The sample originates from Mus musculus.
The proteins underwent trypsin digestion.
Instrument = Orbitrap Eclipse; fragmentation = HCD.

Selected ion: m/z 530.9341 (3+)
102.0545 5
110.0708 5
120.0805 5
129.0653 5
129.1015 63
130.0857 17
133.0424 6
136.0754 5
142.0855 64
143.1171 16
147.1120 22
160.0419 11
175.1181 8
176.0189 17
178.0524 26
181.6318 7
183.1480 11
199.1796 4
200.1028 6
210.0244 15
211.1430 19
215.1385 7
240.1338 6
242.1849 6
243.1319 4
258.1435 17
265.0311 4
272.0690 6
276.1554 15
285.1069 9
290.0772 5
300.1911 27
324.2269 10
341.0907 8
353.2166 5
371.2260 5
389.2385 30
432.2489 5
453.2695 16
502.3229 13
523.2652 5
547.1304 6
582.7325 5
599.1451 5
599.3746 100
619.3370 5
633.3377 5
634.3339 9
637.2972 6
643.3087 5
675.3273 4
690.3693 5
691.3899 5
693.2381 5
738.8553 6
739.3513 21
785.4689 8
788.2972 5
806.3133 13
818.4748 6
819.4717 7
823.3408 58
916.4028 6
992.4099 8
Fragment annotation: 147.1120 (y1) | 276.1554 (y2) | 389.2385 (y3) | 502.3229 (y4) | 599.3746 (y5) | 300.1911 (y5++) | 785.4689 (y6) | 739.3513 (y11++) | 242.1849 (b2) | 371.2260 (b3) | 806.3133 (b6) | 992.4099 (b7) | 129.1015 (y1-H2O) | 130.0857 (y1-NH3) | 258.1435 (y2-H2O) | 353.2166 (b3-H2O) | 788.2972 (b6-H2O) | 324.2269 (int. PLL) | 453.2695 (int. PLLE) | 102.0545 (E immonium) | 133.0424 (C(cam) immonium)
Plausible peptides:
1) LKEC(+57.02)C(+57.02)DK(+58.01)PLLEK (confidence 75%)
Precursor neutral mass: 1589.780 Da